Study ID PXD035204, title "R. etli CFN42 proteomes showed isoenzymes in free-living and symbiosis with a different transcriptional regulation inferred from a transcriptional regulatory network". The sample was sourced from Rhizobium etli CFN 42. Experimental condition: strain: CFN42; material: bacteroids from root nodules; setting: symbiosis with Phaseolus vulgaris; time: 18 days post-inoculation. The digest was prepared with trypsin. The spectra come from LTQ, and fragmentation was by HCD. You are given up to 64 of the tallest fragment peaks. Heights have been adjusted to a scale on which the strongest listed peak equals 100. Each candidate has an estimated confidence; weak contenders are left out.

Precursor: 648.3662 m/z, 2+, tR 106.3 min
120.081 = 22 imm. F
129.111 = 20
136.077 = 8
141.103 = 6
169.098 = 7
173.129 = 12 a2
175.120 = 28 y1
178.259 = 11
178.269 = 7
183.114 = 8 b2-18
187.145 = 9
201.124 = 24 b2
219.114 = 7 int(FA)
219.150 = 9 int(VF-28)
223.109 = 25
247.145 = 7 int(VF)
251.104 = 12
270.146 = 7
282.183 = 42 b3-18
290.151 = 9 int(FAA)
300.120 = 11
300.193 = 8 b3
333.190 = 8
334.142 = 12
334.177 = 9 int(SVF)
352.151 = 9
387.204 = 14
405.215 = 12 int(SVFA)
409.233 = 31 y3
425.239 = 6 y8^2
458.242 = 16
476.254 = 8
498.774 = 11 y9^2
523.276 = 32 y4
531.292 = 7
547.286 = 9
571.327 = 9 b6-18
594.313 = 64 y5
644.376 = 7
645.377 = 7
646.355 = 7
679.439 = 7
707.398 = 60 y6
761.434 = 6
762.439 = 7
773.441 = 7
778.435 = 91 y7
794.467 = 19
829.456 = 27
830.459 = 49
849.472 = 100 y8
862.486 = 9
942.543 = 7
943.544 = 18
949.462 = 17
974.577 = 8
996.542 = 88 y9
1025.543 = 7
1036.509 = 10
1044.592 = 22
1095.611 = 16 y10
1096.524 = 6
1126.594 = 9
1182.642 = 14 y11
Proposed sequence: ISVFAALANPHR
Match probability: 0.99
Modified residues: none
Molecular formula: C59H94N18O15
Monoisotopic mass: 1294.7146 Da
Explained intensity: 61%
Source protein: Probable hydrolase protein (RHE_CH01902, Q2K8Z8)
Neutral mass: 1294.718 Da
Order not fixed by the main ion series: P10-H11
Probably co-isolated: SYTLGQINELR (2+, m/z 647.35): b2 251.10, b3 352.15, y4 531.29, y5 644.38, y7 829.46, y8 942.54